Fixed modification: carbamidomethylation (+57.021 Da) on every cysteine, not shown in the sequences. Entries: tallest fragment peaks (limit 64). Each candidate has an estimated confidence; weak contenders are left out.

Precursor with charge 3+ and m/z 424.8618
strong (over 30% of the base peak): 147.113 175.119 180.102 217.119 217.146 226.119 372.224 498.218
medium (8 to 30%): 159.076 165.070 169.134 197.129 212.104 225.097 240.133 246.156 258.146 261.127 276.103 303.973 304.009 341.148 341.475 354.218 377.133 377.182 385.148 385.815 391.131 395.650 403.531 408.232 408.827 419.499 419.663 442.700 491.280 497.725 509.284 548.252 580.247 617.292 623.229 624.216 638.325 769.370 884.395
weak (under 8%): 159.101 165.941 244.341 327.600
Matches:
* LM(ox)QDMEHPQK | 99%
Mods: oxidation on M2
Chemical formula: C52H85N15O18S2
Mass error: -0.2 ppm
Bond coverage: 8 of 9
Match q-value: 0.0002
Precursor neutral mass: 1271.564 Da
Annotation:
147.113	y1
197.129	b2-CH4SO
258.146	y2-NH3
261.127	b2
372.224	y3
391.131	internal M(ox)QD
403.531	precursor-CH4SO+++
442.700	y7++
497.725	y8-H2O++
498.218	y8-NH3++
509.284	y4
548.252	y9-CH4SO++
580.247	y9++
638.325	y5
769.370	y6
884.395	y7

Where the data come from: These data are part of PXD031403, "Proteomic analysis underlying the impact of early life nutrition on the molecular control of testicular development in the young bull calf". Origin (species): Bos taurus. Testis tissue homogenized, digested with PreOmics iST kit; label-free DDA on Q Exactive HF-X with M-Class UPLC, C18 column, 85 min gradient. Conditions of this sample: material: testes parenchyma. Peptides were generated by digestion with trypsin. Peptide fragmentation: HCD.